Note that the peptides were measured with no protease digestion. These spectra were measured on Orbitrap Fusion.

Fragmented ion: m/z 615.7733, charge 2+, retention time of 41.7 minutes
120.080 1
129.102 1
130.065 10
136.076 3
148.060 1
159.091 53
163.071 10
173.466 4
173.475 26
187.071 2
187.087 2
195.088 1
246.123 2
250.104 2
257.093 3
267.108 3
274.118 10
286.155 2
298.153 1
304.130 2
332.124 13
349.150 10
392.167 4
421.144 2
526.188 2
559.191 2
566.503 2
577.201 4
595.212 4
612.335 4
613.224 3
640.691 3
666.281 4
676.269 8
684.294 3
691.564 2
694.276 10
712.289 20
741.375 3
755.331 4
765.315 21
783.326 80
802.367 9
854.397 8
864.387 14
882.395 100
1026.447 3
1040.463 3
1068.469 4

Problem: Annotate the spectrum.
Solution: 163.071 (y2 +SG), 349.150 (y3 +W), 267.108 (b2 +EH), 526.188 (b5 +GDS), 613.224 (b6 +S), 712.289 (b7 +V), 783.326 (b8 +A), 392.167 (b8^2), 882.395 (b9 +V), 1068.469 (b10 +W), 421.144 (b4-H2O), 595.212 (b6-H2O), 694.276 (b7-H2O), 765.315 (b8-H2O), 864.387 (b9-H2O), 684.294 (a7), 755.331 (a8), 854.397 (a9), 195.088 (internal HG), 246.123 (internal WS-CO), 274.118 (internal WS), 286.155 (internal VW), 159.091 (immonium W)

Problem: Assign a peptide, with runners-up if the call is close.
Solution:
  EHGDSSVAVWSG (99%)

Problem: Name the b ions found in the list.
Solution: b2, b5, b6, b7, b8, b9 and b10.

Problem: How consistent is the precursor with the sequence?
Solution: Calculated m/z: 615.7729; error: +0.6 ppm.

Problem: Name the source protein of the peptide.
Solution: L-lactate dehydrogenase B chain (LDHB, P07195), residues 193 to 204.

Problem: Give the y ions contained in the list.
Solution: y2 and y3.